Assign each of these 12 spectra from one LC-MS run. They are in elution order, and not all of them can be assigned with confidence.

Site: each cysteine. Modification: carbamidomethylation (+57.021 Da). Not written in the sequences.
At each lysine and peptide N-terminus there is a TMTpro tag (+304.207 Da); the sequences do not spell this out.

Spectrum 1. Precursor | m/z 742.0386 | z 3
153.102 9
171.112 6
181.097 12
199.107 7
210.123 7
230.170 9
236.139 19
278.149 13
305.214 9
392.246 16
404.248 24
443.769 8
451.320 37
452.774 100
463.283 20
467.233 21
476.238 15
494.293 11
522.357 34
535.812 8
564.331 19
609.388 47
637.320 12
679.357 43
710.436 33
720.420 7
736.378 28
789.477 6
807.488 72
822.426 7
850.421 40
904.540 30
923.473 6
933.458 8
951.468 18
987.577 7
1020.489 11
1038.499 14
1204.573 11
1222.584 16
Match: SATDGNTSTT(ph)PPTSAK
Confidence in the match: 0.98
Labelled peaks:
- internal-PT-CO, 171.112
- internal-PT-H2O, 181.097
- internal-PT, 199.107
- tag ion, 305.214
- b1, 392.246
- y5²⁺, 404.248
- y6-H2O²⁺, 443.769
- y1, 451.320
- y6²⁺, 452.774
- b2, 463.283
- y7-H3PO4²⁺, 494.293
- y2, 522.357
- b3, 564.331
- y3, 609.388
- y9²⁺, 637.320
- b4, 679.357
- y4, 710.436
- b5, 736.378
- y5-H2O, 789.477
- y5, 807.488
- a6, 822.426
- b6, 850.421
- y6, 904.540
- a7, 923.473
- b7-H2O, 933.458
- b7, 951.468
- y7-H3PO4, 987.577
- b8-H2O, 1020.489
- b8, 1038.499
- b10-H3PO4, 1222.584

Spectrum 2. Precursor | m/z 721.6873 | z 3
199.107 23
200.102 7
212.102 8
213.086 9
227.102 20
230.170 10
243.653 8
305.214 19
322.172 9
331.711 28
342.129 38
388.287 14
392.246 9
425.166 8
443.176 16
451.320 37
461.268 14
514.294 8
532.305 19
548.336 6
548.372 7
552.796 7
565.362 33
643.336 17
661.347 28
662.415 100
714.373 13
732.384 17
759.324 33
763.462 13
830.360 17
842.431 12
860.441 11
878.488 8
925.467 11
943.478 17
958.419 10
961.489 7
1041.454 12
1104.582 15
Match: SS(ph)AEAQTPEDTPNK
Confidence in the match: 0.95
Labelled peaks:
- internal-TP, 199.107
- internal-AQ, 200.102
- internal-PN, 212.102
- internal-PE, 227.102
- tag ion, 305.214
- y3²⁺, 331.711
- internal-PED, 342.129
- b1, 392.246
- internal-TPED, 443.176
- y1, 451.320
- b2-H3PO4, 461.268
- b3-H3PO4, 532.305
- y2-NH3, 548.336
- y7²⁺, 552.796
- y2, 565.362
- b4-H3PO4, 661.347
- y3, 662.415
- b5-H3PO4, 732.384
- b4, 759.324
- y4, 763.462
- b5, 830.360
- b6-H3PO4, 860.441
- y5, 878.488
- b6, 958.419
- b7-H3PO4, 961.489
- b7-H2O, 1041.454
- y7, 1104.582

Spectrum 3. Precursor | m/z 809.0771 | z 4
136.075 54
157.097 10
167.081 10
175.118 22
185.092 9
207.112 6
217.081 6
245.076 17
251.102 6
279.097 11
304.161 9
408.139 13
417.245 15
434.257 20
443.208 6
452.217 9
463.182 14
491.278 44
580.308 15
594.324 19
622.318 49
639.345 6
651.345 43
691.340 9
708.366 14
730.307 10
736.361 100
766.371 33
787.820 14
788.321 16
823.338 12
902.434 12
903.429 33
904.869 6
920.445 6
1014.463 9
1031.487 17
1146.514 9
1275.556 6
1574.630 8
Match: EGMNPSYDEYADS(ph)DEDQHDAYLER
Confidence in the match: 0.99
Labelled peaks:
- imm(Y), 136.075
- internal-PS-CO, 157.097
- internal-PS-H2O, 167.081
- y1, 175.118
- internal-PS, 185.092
- internal-DE-CO, 217.081
- internal-DE, 245.076
- internal-SY, 251.102
- internal-YD, 279.097
- y2, 304.161
- internal-YDE, 408.139
- y3, 417.245
- b1, 434.257
- y7²⁺, 452.217
- internal-PSYD, 463.182
- b2, 491.278
- y4, 580.308
- a3, 594.324
- b3, 622.318
- y5, 651.345
- a4, 708.366
- y12-H3PO4²⁺, 730.307
- b4, 736.361
- y6, 766.371
- y13-H3PO4²⁺, 787.820
- y13-H3PO4²⁺ M+1, 788.321
- y14-H3PO4²⁺, 823.338
- b6-H2O, 902.434
- y7, 903.429
- y15-H3PO4²⁺, 904.869
- b6, 920.445
- y8-NH3, 1014.463
- y8, 1031.487
- y9, 1146.514
- y10, 1275.556
- y13-H3PO4, 1574.630

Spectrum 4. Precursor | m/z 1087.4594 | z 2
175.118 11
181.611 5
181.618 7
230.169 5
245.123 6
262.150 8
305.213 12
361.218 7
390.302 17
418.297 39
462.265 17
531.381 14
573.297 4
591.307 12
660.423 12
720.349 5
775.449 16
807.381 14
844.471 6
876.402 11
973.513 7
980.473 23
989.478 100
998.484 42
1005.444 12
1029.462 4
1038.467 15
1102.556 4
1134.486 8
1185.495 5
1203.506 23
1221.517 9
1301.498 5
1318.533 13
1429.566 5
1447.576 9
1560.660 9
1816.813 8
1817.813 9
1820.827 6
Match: LLEDS(ph)EES(ph)SEETVSR
Confidence in the match: 0.95
Labelled peaks:
- y1, 175.118
- y2-NH3, 245.123
- y2, 262.150
- tag ion, 305.213
- y3, 361.218
- a1, 390.302
- b1, 418.297
- y4, 462.265
- b2, 531.381
- y5-H2O, 573.297
- y5, 591.307
- b3, 660.423
- y6, 720.349
- b4, 775.449
- y7, 807.381
- b5-H3PO4, 844.471
- y8-H3PO4, 876.402
- b6-H3PO4, 973.513
- y9-H3PO4, 1005.444
- precursor-H3PO4²⁺, 1038.467
- b7-H3PO4, 1102.556
- y10-H3PO4, 1134.486

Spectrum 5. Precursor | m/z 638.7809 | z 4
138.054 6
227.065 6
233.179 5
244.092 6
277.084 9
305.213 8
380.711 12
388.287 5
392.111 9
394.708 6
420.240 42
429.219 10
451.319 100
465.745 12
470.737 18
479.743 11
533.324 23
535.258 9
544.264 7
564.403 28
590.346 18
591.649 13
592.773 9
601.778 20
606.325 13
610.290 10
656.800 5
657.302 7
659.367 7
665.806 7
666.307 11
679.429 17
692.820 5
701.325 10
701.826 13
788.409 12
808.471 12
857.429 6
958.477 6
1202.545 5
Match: DIGS(ph)ES(ph)TEDQAM(ox)EDIK
Confidence in the match: 0.65
Could also be: DIGS(ph)EST(ph)EDQAM(ox)EDIK - 0.30
Labelled peaks, taking the likeliest candidate:
- internal-DQ, 244.092
- internal-M(ox)E, 277.084
- tag ion, 305.213
- internal-M(ox)ED, 392.111
- b1, 420.240
- y1, 451.319
- b2, 533.324
- y2, 564.403
- b3, 590.346
- b4-H3PO4, 659.367
- y3, 679.429
- b5-H3PO4, 788.409
- y4, 808.471

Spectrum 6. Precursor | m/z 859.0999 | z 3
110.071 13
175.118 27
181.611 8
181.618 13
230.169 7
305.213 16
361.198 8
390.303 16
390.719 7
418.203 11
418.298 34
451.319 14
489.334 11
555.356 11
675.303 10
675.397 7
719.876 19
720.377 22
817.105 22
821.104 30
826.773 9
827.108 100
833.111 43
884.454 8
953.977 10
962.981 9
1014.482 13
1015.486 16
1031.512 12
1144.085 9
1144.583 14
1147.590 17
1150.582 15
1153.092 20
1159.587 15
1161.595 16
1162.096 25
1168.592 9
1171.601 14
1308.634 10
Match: LHS(ph)SSLELGPRPLEQENER
Confidence in the match: 0.35
Could also be: LHSS(ph)SLELGPRPLEQENER - 0.30; LHSSS(ph)LELGPRPLEQENER - 0.20
Labelled peaks, taking the likeliest candidate:
- imm(H), 110.071
- y1, 175.118
- tag ion, 305.213
- a1, 390.303
- y3, 418.203
- b1, 418.298
- b2, 555.356
- y5, 675.303
- y8, 1014.482
- y8 M+1, 1015.486

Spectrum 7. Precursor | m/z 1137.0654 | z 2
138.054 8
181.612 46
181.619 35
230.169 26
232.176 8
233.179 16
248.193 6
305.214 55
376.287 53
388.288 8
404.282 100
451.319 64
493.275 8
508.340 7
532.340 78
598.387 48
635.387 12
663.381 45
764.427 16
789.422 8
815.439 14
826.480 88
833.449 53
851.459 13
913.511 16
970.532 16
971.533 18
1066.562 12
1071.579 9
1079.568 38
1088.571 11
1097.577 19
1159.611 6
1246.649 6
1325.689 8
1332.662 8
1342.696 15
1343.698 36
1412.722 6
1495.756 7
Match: VQMTS(ph)PSSTGSPMFK
Confidence in the match: 0.80
Could also be: VQMTSPS(ph)STGSPMFK - 0.10; VQMTSPSS(ph)TGSPMFK - 0.10
Labelled peaks, taking the likeliest candidate:
- tag ion, 305.214
- a1, 376.287
- b1, 404.282
- y1, 451.319
- b2, 532.340
- y2, 598.387
- a3, 635.387
- b3, 663.381
- b4, 764.427
- y4, 826.480
- b5-H3PO4, 833.449
- y5, 913.511
- y6, 970.532
- y6 M+1, 971.533
- y7, 1071.579
- y10, 1342.696

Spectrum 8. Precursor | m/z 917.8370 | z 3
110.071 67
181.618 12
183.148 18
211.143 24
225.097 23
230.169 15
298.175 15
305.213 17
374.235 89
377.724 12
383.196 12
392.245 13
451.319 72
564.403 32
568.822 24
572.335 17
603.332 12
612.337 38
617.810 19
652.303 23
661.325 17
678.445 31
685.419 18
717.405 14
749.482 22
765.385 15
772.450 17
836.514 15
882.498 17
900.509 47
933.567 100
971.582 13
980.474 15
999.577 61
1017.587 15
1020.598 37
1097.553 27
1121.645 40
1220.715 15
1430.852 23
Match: S(ph)PTLSQVHSPLVTSPSANLK
Confidence in the match: 0.98
Labelled peaks:
- imm(H), 110.071
- internal-PL-CO, 183.148
- internal-PL, 211.143
- internal-HS, 225.097
- internal-SPL, 298.175
- tag ion, 305.213
- y1, 451.319
- y2, 564.403
- b8-H3PO4²⁺, 568.822
- b3-H3PO4, 572.335
- b9-H3PO4²⁺, 612.337
- b8²⁺, 617.810
- b3-H2O, 652.303
- b9²⁺, 661.325
- y3, 678.445
- b4-H3PO4, 685.419
- b11-H3PO4²⁺, 717.405
- y4, 749.482
- b4-H2O, 765.385
- b5-H3PO4, 772.450
- y5, 836.514
- b6-H3PO4, 900.509
- y6, 933.567
- b6-H2O, 980.474
- b7-H3PO4, 999.577
- y7, 1020.598
- b7, 1097.553
- y8, 1121.645
- y9, 1220.715
- y11, 1430.852

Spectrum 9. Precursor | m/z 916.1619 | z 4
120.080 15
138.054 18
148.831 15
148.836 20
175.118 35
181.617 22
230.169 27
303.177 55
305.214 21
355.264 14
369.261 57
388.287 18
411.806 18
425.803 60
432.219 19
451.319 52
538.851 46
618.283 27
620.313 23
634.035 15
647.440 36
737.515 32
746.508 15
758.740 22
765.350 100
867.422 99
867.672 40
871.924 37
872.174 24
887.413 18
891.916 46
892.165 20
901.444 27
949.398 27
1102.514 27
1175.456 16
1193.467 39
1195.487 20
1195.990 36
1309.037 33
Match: KLPEPLSWRS(ph)DEEDEDS(ph)DFGEEQR
Confidence in the match: 0.45
Could also be: KLPEPLS(ph)WRSDEEDEDS(ph)DFGEEQR - 0.40
Labelled peaks, taking the likeliest candidate:
- imm(F), 120.080
- y1, 175.118
- y2, 303.177
- tag ion, 305.214
- b1²⁺, 369.261
- b2²⁺, 425.803
- y3, 432.219
- b4²⁺, 538.851
- y5, 618.283
- b1, 737.515
- y6, 765.350
- y8-H3PO4, 949.398
- y10-H3PO4, 1193.467

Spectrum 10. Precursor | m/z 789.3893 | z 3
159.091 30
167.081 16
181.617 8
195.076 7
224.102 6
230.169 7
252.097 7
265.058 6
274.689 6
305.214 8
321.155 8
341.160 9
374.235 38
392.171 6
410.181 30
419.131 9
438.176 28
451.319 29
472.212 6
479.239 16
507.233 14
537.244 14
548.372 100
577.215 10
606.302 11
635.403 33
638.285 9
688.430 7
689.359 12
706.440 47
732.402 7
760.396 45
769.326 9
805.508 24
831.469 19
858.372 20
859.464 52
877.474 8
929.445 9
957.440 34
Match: S(ph)PSMAVPS(ph)PGWVASPK
Confidence in the match: 0.99
Labelled peaks:
- imm(W), 159.091
- internal-PS(ph), 265.058
- y2²⁺, 274.689
- tag ion, 305.214
- internal-PGW, 341.160
- internal-PS(ph)PG, 419.131
- y1, 451.319
- b1, 472.212
- y2, 548.372
- y3, 635.403
- b3-H2O, 638.285
- y4-H2O, 688.430
- b4-H3PO4, 689.359
- y4, 706.440
- b5-H3PO4, 760.396
- b4-H2O, 769.326
- y5, 805.508
- b5, 858.372
- b6-H3PO4, 859.464
- a6, 929.445
- b6, 957.440

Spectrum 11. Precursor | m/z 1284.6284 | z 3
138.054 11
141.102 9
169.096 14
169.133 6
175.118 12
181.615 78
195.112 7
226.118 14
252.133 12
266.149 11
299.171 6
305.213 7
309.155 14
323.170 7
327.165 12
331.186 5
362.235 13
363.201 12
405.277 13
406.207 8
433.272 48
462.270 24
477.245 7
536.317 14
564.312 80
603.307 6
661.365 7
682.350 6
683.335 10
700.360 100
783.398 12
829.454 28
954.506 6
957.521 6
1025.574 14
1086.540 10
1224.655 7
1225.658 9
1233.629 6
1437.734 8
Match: GAMPPAPVPAGTPAPPGPATM(ox)MPDGTLGLT(ph)PPTTER
Confidence in the match: 0.85
Labelled peaks:
- internal-PA-CO, 141.102
- internal-PA, 169.096
- y1, 175.118
- internal-PP, 195.112
- internal-PAG, 226.118
- internal-PPG, 252.133
- internal-PPA, 266.149
- tag ion, 305.213
- internal-APPG, 323.170
- internal-PAGT, 327.165
- b1, 362.235
- internal-PPAP, 363.201
- a2, 405.277
- b2, 433.272
- internal-PPAPV, 462.270
- a3, 536.317
- b3, 564.312
- y5, 603.307
- b4, 661.365
- y6-H2O, 682.350
- y6-NH3, 683.335
- y6, 700.360
- y7-H3PO4, 783.398
- b6, 829.454
- b8, 1025.574
- y12-H3PO4, 1224.655
- y12-H3PO4 M+1, 1225.658

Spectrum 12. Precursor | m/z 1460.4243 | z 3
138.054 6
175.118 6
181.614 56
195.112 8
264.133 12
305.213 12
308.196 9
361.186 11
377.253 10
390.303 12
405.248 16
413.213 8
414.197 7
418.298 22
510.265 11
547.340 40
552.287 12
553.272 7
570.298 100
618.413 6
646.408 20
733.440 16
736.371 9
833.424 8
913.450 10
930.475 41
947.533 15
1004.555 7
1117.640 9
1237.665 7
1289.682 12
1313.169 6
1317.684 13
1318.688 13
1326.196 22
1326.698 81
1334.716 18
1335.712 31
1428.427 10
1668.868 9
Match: LEVSVDGLTLSPDPEERPGAEGAPLLPPPLPPPS(ph)PPGSGR
Confidence in the match: 0.90
Labelled peaks:
- y1, 175.118
- internal-PP, 195.112
- tag ion, 305.213
- internal-LPP, 308.196
- a1, 390.303
- internal-LPPP, 405.248
- b1, 418.298
- b2, 547.340
- y6-H2O, 552.287
- y6-NH3, 553.272
- y6, 570.298
- a3, 618.413
- b3, 646.408
- b4, 733.440
- y8-H3PO4, 736.371
- y9-H3PO4, 833.424
- y10-H3PO4, 930.475
- b6, 947.533
- b7, 1004.555
- b8, 1117.640
- y13-H3PO4, 1237.665
- y27-H3PO4²⁺, 1326.196
- y14-H3PO4, 1334.716

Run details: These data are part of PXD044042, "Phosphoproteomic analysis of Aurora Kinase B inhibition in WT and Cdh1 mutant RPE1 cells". The origin of the sample is Homo sapiens. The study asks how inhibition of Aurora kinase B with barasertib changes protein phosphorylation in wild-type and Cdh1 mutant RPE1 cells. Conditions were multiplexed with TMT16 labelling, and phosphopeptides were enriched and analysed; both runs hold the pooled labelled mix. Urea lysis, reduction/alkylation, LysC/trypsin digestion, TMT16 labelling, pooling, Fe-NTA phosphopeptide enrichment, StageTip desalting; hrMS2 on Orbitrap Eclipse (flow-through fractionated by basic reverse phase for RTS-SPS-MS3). Experimental condition: strain: RPE1; material: cells; tmt mix: wild type and Cdh1 mutant, barasertib and untreated. Proteins were cut into peptides with trypsin. Note that the data were acquired on Orbitrap Eclipse with HCD fragmentation.